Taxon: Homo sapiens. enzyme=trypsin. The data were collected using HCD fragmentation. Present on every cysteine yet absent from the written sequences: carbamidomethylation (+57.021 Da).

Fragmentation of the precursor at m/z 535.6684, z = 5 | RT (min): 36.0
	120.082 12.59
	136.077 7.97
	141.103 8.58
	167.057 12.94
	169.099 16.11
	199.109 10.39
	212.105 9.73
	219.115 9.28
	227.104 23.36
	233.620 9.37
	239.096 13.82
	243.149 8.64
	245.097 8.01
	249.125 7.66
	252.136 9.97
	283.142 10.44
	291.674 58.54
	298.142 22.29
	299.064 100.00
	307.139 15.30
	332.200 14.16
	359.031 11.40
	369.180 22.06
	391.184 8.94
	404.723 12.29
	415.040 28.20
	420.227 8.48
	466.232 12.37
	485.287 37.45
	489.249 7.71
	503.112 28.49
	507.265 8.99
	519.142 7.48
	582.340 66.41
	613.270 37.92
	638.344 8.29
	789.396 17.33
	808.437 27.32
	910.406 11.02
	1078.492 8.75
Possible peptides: {"PAEAPM[+15.9949]PAEPAPPGPASPGGAPEPPAAAR": 0.90}
Mods: oxidation on M6
Source protein: Cadherin-related family member 5 (CDHR5, Q9HBB8)
Residues: 738-766
Organism: Homo sapiens
Precursor neutral mass: 2673.306 Da
Annotation: {"y6": 582.340, "y6^2": 291.674, "b6": 613.270, "y5": 485.287, "y8": 808.437, "internal EP": 227.104, "b3": 298.142, "b4": 369.180, "b2": 169.099, "b5": 466.232, "y8^2": 404.723, "b9": 910.406, "internal PGGA": 283.142, "internal EP-CO": 199.109, "internal PPG": 252.136, "internal PGG": 212.105, "b11": 1078.492, "y5^2": 243.149, "a2": 141.103, "internal PAPPG": 420.227, "internal PM[+15.9949]": 245.097}